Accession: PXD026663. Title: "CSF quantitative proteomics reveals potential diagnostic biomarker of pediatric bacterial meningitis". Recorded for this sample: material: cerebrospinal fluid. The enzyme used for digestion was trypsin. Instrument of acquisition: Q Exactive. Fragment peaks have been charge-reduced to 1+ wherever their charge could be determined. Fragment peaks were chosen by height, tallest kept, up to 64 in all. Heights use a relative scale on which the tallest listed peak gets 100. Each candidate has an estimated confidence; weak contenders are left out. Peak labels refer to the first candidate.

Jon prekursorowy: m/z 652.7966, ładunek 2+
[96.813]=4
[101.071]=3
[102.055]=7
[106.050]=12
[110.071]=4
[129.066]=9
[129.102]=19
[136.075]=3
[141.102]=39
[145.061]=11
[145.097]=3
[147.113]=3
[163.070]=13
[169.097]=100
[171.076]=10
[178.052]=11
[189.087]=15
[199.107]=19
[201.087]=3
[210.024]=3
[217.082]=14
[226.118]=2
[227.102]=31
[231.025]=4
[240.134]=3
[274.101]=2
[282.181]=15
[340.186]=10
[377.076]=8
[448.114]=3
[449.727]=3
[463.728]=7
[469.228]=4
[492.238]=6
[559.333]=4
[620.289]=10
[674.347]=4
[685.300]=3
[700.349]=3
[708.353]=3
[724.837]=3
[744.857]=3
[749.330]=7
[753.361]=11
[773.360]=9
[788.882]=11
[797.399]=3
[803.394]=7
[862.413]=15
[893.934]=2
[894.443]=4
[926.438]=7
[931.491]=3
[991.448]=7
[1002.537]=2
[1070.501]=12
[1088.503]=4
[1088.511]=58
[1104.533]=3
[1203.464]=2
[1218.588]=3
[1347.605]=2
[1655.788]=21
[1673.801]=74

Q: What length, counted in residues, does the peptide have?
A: 12 residues in total.

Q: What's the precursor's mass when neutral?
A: (m/z − 1.00728) × 2 = 1303.579 Da.

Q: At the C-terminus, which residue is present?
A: Residue: serine (S).

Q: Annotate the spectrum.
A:
106.050	y(1) +S
163.070	y(2) +G
620.289	y(6)
749.330	y(7) +E
862.413	y(8) +L
991.448	y(9) +E
1088.511	y(10) +P
217.082	b(2) +TD
685.300	b(6)
145.061	y(2)-H2O
274.101	y(3)-H2O
1070.501	y(10)-H2O
189.087	a(2)
340.186	internal PEL
469.228	internal PELE
102.055	immonium E

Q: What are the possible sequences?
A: TDPELEKEAEGS (confidence 99%)

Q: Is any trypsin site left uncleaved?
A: Missed sites: 1, after K7.

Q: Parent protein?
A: Chordin (CHRD, Q9H2X0), residues 944 to 955.